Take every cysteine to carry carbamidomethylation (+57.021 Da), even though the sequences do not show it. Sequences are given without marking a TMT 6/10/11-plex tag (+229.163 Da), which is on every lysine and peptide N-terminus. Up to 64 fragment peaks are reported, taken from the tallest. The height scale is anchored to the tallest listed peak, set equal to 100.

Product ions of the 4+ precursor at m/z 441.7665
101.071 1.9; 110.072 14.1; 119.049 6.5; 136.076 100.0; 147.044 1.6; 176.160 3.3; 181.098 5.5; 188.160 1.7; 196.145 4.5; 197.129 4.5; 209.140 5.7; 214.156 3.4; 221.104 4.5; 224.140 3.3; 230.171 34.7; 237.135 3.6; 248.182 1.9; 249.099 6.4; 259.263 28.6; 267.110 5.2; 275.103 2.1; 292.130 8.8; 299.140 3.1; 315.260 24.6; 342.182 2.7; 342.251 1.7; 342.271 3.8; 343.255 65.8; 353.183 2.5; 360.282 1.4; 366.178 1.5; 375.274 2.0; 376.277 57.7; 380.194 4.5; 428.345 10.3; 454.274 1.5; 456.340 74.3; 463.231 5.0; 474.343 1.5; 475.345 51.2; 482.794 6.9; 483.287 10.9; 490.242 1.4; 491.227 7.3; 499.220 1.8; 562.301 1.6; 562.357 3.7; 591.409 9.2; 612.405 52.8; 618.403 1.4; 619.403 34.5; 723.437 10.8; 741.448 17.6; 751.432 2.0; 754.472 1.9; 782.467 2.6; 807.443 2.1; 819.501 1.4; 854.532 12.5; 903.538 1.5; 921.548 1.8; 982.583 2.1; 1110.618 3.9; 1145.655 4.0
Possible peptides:
#1 IIYYQLEHVK, probability 0.99
Elemental formula: C79[13C]8H136N16[15N]2O20; Precursor error: -1.0 ppm; Share of listed intensity explained: 83%; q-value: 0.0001; Protein match: Spore coat protein B (cotB, P07789); Location: 58-67; Protein's organism: Bacillus subtilis
Labelled peaks:
101.07 Imm-Q
110.07 Imm-H
136.08 Imm-Y
209.14 int(HV-CO)
230.17 intact tag
237.14 int(HV)
249.10 int(EH-H2O)
267.11 int(EH)
292.13 int(YQ)
315.26 a1
343.26 b1
366.18 int(EHV)
376.28 y1
380.19 int(LEH)
428.35 a2
456.34 b2
475.35 y2
482.79 y6-H2O²⁺
483.29 y6-NH3²⁺
591.41 a3
612.41 y3
619.40 b3
723.44 y4-H2O
741.45 y4
754.47 a4
782.47 b4
854.53 y5
982.58 y6
1145.66 y7

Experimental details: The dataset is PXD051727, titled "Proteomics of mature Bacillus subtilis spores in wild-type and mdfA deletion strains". Derived from Bacillus subtilis PY79. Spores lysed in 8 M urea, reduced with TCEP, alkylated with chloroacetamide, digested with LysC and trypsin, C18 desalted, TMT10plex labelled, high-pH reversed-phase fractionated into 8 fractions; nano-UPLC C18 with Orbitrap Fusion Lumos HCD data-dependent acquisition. The proteins were cleaved with trypsin.